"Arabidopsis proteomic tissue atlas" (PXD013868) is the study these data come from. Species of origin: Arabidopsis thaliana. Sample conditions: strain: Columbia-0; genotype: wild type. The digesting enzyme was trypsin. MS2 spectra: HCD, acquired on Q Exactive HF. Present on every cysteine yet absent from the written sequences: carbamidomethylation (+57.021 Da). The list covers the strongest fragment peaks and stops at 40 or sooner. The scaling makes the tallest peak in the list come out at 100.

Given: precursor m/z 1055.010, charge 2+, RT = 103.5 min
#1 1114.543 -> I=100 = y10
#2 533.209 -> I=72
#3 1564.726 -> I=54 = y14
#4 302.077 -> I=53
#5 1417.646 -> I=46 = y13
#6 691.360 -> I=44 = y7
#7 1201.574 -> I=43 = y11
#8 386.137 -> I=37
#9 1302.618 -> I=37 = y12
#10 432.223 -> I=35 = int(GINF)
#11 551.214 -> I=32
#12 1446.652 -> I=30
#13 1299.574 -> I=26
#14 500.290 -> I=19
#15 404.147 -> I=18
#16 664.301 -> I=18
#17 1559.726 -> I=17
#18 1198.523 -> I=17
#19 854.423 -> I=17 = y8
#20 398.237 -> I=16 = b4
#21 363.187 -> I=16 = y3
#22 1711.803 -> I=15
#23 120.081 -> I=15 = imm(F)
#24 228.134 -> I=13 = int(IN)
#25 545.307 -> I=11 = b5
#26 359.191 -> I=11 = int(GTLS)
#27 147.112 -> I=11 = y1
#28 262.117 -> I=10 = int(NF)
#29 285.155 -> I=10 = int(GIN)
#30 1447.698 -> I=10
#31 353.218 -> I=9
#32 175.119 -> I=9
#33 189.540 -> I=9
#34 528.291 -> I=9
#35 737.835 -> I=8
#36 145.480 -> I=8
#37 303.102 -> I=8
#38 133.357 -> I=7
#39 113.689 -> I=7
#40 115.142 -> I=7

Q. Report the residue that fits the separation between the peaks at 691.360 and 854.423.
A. The residue mass of tyrosine (Y) is 163.063, which matches the gap of 163.063.

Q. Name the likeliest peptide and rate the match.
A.
  LGINFFDTSPYYGGTLSEK - 0.99

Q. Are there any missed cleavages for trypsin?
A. It has none.

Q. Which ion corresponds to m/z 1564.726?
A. m/z 1564.726 = y14; the last 14 residues (FDTSPYYGGTLSEK), charge 1+.

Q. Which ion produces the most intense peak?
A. The signal at m/z 1114.543 corresponds to y10, namely the last 10 residues (PYYGGTLSEK), charge 1+.

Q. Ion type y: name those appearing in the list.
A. y1, y3, y7, y8, y10, y11, y12, y13 and y14.